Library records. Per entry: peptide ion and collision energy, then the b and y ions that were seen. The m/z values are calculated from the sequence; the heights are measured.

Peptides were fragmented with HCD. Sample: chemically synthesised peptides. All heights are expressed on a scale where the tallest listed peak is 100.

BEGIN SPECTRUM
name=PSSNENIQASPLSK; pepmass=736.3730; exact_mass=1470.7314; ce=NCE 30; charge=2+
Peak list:
147.113 <36> [y1],
185.092 <40> [b2],
234.145 <61> [y2],
272.124 <9> [b3],
444.282 <100> [y4],
515.210 <16> [b5],
531.314 <54> [y5],
602.351 <57> [y6],
629.253 <14> [b6],
730.409 <56> [y7],
742.337 <15> [b7],
843.493 <18> [y8],
941.432 <17> [b9],
957.536 <24> [y9],
1028.464 <17> [b10],
1086.579 <20> [y10],
1287.654 <34> [y12],
1374.686 <27> [y13]
END SPECTRUM

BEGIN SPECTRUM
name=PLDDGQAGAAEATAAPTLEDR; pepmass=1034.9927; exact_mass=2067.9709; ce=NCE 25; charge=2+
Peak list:
175.119 <12> [y1],
290.146 <9> [y2],
326.171 <17> [b3],
419.188 <10> [y3],
441.198 <27> [b4],
498.219 <6> [b5],
626.278 <22> [b6],
697.315 <26> [b7],
730.373 <100> [y6],
754.337 <7> [b8],
801.410 <40> [y7],
825.374 <17> [b9],
872.447 <24> [y8],
896.411 <16> [b10],
973.495 <29> [y9],
986.466 <5> [y20^2],
1025.453 <30> [b11],
1044.532 <29> [y10],
1096.491 <12> [b12],
1173.575 <25> [y11],
1197.538 <8> [b13],
1244.612 <42> [y12],
1268.575 <11> [b14],
1315.649 <12> [y13],
1339.612 <25> [b15],
1372.670 <43> [y14],
1443.707 <29> [y15],
1628.787 <14> [y17],
1743.814 <5> [y18]
END SPECTRUM

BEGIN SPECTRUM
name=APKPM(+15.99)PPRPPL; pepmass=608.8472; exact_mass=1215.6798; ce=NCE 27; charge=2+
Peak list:
132.102 <2> [y1],
169.097 <18> [b2],
297.192 <34> [b3],
326.207 <6> [y3],
394.245 <3> [b4],
460.755 <27> [y8^2],
524.802 <57> [y9^2],
541.280 <6> [b5],
573.329 <17> [y10^2],
676.414 <23> [y6],
891.487 <4> [b8],
920.502 <100> [y8],
1048.597 <9> [y9]
END SPECTRUM

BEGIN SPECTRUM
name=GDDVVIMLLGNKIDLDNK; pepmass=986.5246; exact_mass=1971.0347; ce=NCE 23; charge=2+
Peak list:
261.156 <43> [y2],
387.151 <18> [b4],
486.219 <25> [b5],
489.267 <30> [y4],
599.304 <30> [b6],
604.294 <20> [y5],
687.376 <22> [y12^2],
730.344 <25> [b7],
743.919 <17> [y13^2],
843.428 <58> [b8],
956.512 <38> [b9],
959.516 <18> [y8],
1013.534 <17> [b10],
1016.537 <100> [y9],
1129.621 <36> [y10],
1242.705 <43> [y11],
1368.755 <23> [b13],
1373.746 <32> [y12],
1483.782 <39> [b14],
1486.830 <23> [y13],
1596.867 <16> [b15],
1711.894 <66> [b16]
END SPECTRUM

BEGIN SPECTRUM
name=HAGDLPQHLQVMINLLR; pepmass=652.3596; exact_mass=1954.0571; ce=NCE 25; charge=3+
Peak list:
175.119 <19> [y1],
209.103 <60> [b2],
381.152 <22> [b4],
401.287 <6> [y3],
428.707 <58> [b8^2],
485.249 <54> [b9^2],
494.236 <16> [b5],
515.330 <6> [y4],
549.278 <45> [b10^2],
550.336 <6> [y9^2],
598.812 <33> [b11^2],
618.866 <19> [y10^2],
628.414 <11> [y5],
664.332 <15> [b12^2],
719.347 <27> [b7],
720.874 <11> [b13^2],
731.422 <29> [y12^2],
759.455 <37> [y6],
777.896 <6> [b14^2],
787.964 <43> [y13^2],
834.438 <13> [b15^2],
845.477 <9> [y14^2],
856.406 <20> [b8],
858.523 <32> [y7],
873.988 <100> [y15^2],
909.506 <71> [y16^2],
986.582 <66> [y8],
1099.666 <25> [y9],
1236.724 <8> [y10]
END SPECTRUM

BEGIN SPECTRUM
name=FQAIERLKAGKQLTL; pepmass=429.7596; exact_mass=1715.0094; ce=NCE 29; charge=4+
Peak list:
132.102 <100> [y1],
233.150 <60> [y2],
276.134 <80> [b2],
347.171 <10> [b3],
457.289 <12> [y12^3],
474.292 <39> [y4],
480.968 <97> [y13^3],
495.296 <8> [b13^3],
523.654 <18> [y14^3],
529.311 <6> [b9^2],
564.367 <9> [y10^2],
621.870 <5> [b11^2],
628.888 <45> [y11^2],
659.409 <10> [y6],
685.430 <23> [y12^2],
720.948 <21> [y13^2],
730.446 <17> [y7]
END SPECTRUM

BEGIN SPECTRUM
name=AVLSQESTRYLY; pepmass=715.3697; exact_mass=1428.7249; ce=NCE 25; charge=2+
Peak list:
171.113 <49> [b2],
182.081 <21> [y1],
284.197 <30> [b3],
295.165 <21> [y2],
371.229 <14> [b4],
401.708 <4> [y6^2],
458.229 <9> [y3],
486.759 <100> [b9^2],
499.287 <6> [b5],
530.259 <8> [y8^2],
568.291 <32> [b10^2],
573.775 <5> [y9^2],
614.330 <10> [y4],
624.833 <14> [b11^2],
628.330 <9> [b6],
630.317 <19> [y10^2],
679.851 <1> [y11^2],
715.362 <24> [b7],
715.377 <24> [y5],
802.409 <43> [y6],
816.410 <1> [b8],
931.452 <42> [y7],
972.511 <34> [b9],
1059.510 <27> [y8],
1135.574 <53> [b10],
1146.543 <65> [y9],
1248.658 <14> [b11],
1259.627 <26> [y10]
END SPECTRUM

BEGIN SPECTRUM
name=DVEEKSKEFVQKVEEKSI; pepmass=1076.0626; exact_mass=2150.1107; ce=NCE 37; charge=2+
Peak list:
215.103 <100> [b2],
344.145 <75> [b3],
347.229 <50> [y3],
473.188 <32> [b4],
476.271 <16> [y4],
596.298 <11> [b10^2],
601.283 <10> [b5],
605.314 <19> [y5],
660.328 <8> [b11^2],
688.315 <34> [b6],
816.410 <8> [b7],
832.477 <18> [y7],
902.952 <11> [b15^2],
945.452 <15> [b8],
960.536 <12> [y8],
1092.521 <11> [b9],
1191.589 <16> [b10]
END SPECTRUM

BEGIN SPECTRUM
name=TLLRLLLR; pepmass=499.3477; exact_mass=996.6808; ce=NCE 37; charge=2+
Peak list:
175.119 <100> [y1],
215.139 <46> [b2],
288.203 <13> [y2],
299.208 <3> [b5^2],
328.223 <2> [b3],
335.740 <3> [y5^2],
355.750 <2> [b6^2],
392.282 <14> [y6^2],
401.287 <14> [y3],
448.824 <7> [y7^2],
484.324 <17> [b4],
514.371 <44> [y4],
597.408 <17> [b5],
710.492 <39> [b6],
823.576 <31> [b7]
END SPECTRUM

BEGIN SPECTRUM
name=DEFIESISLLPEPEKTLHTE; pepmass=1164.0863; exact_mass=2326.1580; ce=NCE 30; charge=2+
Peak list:
148.060 <1> [y1],
245.077 <28> [b2],
249.108 <2> [y2],
386.167 <23> [y3],
392.145 <57> [b3],
499.251 <5> [y4],
505.229 <28> [b4],
590.796 <2> [y10^2],
600.299 <7> [y5],
634.272 <20> [b5],
647.338 <1> [y11^2],
721.304 <19> [b6],
728.394 <8> [y6],
747.396 <4> [y13^2],
834.388 <7> [b7],
847.454 <5> [y15^2],
911.975 <5> [y16^2],
921.420 <11> [b8],
954.489 <31> [y8],
968.517 <4> [y17^2],
971.506 <2> [b17^2],
1034.504 <7> [b9],
1040.036 <9> [b18^2],
1042.052 <2> [y18^2],
1083.532 <3> [y9],
1090.560 <5> [b19^2],
1106.573 <3> [y19^2],
1147.588 <5> [b10],
1180.584 <100> [y10],
1293.668 <21> [y11],
1406.753 <5> [y12],
1493.785 <8> [y13]
END SPECTRUM

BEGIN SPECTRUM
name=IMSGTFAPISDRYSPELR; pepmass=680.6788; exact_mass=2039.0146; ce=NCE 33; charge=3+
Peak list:
175.119 <38> [y1],
245.132 <20> [b2],
288.203 <45> [y2],
460.751 <17> [y7^2],
666.849 <25> [y11^2],
702.367 <17> [y12^2],
764.394 <5> [y6],
775.902 <15> [y13^2],
826.426 <11> [y14^2],
854.936 <21> [y15^2],
898.452 <100> [y16^2],
920.495 <6> [y7],
933.459 <5> [b17^2],
963.973 <18> [y17^2]
END SPECTRUM

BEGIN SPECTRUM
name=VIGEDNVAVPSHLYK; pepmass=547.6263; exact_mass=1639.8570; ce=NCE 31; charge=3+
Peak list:
147.113 <11> [y1],
213.160 <21> [b2],
270.181 <2> [b3],
310.176 <6> [y2],
372.706 <24> [y6^2],
399.224 <1> [b4],
422.240 <2> [y7^2],
423.260 <3> [y3],
514.251 <2> [b5],
560.319 <3> [y4],
621.828 <3> [y11^2],
628.294 <13> [b6],
647.351 <5> [y5],
714.859 <13> [y13^2],
727.362 <11> [b7],
744.404 <100> [y6],
771.402 <8> [y14^2],
798.399 <7> [b8],
843.472 <21> [y7],
914.509 <38> [y8],
1013.578 <5> [y9]
END SPECTRUM

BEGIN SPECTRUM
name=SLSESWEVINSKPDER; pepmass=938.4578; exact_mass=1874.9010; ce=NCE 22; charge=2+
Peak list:
175.119 <9> [y1],
304.162 <100> [y2],
516.241 <76> [y4],
644.336 <8> [y5],
730.362 <19> [y12^2],
731.368 <13> [y6],
838.400 <36> [y14^2],
845.411 <23> [y7],
918.420 <18> [b8],
958.495 <35> [y8],
1031.504 <9> [b9],
1057.564 <22> [y9],
1186.606 <17> [y10],
1232.579 <7> [b11],
1360.674 <20> [b12],
1572.754 <42> [b14]
END SPECTRUM

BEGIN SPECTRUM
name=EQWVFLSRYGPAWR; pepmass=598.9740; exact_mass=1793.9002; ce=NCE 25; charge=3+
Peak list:
175.119 <1> [y1],
258.108 <11> [b2],
265.148 <1> [y4^2],
293.658 <1> [y5^2],
444.188 <3> [b3],
453.241 <2> [y7^2],
496.757 <15> [y8^2],
523.775 <1> [b8^2],
529.288 <3> [y4],
543.256 <1> [b4],
553.299 <25> [y9^2],
586.310 <2> [y5],
626.833 <100> [y10^2],
676.367 <42> [y11^2],
749.373 <3> [y6],
769.407 <67> [y12^2],
833.436 <1> [y13^2],
1363.679 <1> [b11]
END SPECTRUM